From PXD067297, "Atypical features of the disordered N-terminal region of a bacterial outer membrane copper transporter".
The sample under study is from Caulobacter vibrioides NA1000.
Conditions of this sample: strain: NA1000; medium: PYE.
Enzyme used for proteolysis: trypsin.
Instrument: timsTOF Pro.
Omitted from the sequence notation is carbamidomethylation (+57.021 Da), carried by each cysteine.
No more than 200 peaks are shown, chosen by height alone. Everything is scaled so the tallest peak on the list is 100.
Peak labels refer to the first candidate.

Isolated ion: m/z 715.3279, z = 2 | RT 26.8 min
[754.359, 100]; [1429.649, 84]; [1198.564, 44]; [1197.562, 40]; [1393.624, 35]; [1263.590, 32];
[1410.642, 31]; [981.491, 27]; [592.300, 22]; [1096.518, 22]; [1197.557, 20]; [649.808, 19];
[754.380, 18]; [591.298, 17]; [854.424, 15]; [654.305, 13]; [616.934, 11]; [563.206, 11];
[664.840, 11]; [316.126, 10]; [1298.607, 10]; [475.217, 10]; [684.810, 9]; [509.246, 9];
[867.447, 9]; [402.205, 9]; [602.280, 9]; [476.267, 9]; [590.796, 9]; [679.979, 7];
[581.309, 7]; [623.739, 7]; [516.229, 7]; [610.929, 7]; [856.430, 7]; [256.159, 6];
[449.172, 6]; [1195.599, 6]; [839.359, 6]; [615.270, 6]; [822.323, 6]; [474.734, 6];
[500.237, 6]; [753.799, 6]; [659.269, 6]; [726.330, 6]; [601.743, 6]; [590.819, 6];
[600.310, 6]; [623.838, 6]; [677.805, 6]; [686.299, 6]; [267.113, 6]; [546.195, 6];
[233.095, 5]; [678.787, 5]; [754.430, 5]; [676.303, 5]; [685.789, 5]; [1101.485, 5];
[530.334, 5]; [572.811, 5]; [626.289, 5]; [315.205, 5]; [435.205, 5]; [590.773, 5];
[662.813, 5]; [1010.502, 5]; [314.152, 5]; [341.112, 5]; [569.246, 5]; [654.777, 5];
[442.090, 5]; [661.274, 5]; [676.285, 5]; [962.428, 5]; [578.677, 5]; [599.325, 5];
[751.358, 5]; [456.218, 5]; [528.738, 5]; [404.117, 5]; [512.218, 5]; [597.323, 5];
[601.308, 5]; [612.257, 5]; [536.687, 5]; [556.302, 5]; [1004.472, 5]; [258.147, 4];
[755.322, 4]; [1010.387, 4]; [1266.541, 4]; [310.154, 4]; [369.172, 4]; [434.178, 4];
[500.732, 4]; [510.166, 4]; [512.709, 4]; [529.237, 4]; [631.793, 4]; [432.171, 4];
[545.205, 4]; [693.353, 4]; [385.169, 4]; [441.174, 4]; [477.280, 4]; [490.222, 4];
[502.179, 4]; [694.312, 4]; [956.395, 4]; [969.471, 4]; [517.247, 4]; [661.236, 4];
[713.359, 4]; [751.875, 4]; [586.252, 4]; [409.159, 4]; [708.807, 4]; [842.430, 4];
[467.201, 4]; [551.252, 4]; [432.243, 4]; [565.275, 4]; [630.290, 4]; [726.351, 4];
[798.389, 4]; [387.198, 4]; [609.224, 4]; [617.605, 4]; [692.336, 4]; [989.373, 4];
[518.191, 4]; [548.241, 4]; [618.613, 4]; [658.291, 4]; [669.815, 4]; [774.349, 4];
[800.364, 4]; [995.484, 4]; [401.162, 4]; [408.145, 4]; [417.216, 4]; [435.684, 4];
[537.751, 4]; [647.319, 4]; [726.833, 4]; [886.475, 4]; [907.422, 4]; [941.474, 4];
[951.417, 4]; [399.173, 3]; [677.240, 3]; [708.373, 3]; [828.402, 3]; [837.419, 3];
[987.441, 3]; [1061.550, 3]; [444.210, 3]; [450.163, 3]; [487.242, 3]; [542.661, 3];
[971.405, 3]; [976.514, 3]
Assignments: 233.095 [b2+] | 258.147 [y2-H2O+] | 316.126 [b3-H2O+] | 369.172 [y6-NH3++] | 432.171 [int(TTDN)] | 444.210 [int(TDNI)] | 449.172 [b4+] | 476.267 [y4+] | 545.205 [b5-H2O+] | 546.195 [b5-NH3+] | 563.206 [b5+] | 590.773 [y10-NH3++] | 591.298 [y5+] | 649.808 [y11++] | 658.291 [b6-H2O+] | 659.269 [b6-NH3+] | 676.303 [b6+] | 754.359 [y6+] | 822.323 [b7-NH3+] | 839.359 [b7+] | 867.447 [y7+] | 981.491 [y8+] | 1096.518 [y9+] | 1197.562 [y10+] | 1198.564 [y10+ M+1] | 1298.607 [y11+] | 1429.649 [p+]
Call: MTTDNIYDTVEK (99%)
Mods: none | Molecular formula: C60H96N14O24S | Precursor mass error: -2.1 ppm | Intensity explained: 37% | Cleavages seen: 8 of 11 | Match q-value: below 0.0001 | Organism: Caulobacter vibrioides | Observed mass: 1428.641 Da | Residues whose order the peaks leave open: T9-K12